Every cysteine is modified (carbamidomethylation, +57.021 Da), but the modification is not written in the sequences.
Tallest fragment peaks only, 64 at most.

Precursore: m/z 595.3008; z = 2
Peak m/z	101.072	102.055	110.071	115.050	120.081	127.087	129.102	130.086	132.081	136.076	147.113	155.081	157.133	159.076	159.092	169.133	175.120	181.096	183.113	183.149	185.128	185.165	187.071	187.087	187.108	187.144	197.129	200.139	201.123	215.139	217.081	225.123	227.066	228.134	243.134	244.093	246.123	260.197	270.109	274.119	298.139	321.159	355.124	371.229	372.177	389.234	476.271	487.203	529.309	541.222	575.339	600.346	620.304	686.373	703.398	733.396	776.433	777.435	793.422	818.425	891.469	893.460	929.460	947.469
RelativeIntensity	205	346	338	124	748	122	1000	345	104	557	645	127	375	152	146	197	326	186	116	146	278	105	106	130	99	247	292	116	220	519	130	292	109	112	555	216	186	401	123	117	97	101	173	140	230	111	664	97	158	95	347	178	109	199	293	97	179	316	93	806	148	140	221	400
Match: [Formyl]-TLEDQVSELK
Probability: 70%
Other candidates: T[Formyl]LEDQVSELK, probability 10%; anything else, probability 20%
The peaks do not settle the modification site.
Precursor neutral mass: 1188.587 Da
Fragment matches for the first candidate: 129.102 [y1-H2O]; 818.425 [y7]; 476.271 [y4]; 147.113 [y1]; 243.134 [b2]; 215.139 [a2]; 260.197 [y2]; 947.469 [y8]; 575.339 [y5]; 102.055 [a1]; 130.086 [y1-NH3]; 703.398 [y6]; 225.123 [b2-H2O]; 372.177 [b3]; 929.460 [y8-H2O]; 244.093 [int. DQ]; 101.072 [immonium Q]; 686.373 [y6-NH3]; 371.229 [y3-H2O]; 217.081 [int. SE]; 200.139 [int. QV-CO]; 228.134 [int. QV]; 187.108 [int. VS]; 487.203 [b4]

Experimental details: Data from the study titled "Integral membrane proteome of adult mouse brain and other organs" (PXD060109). The sample derives from Mus musculus. Sample conditions: genotype: wild type; material: skeletal muscle; extract: integral membrane fraction (carbonate-extracted); time: adult. The protein sample was treated with trypsin for digestion.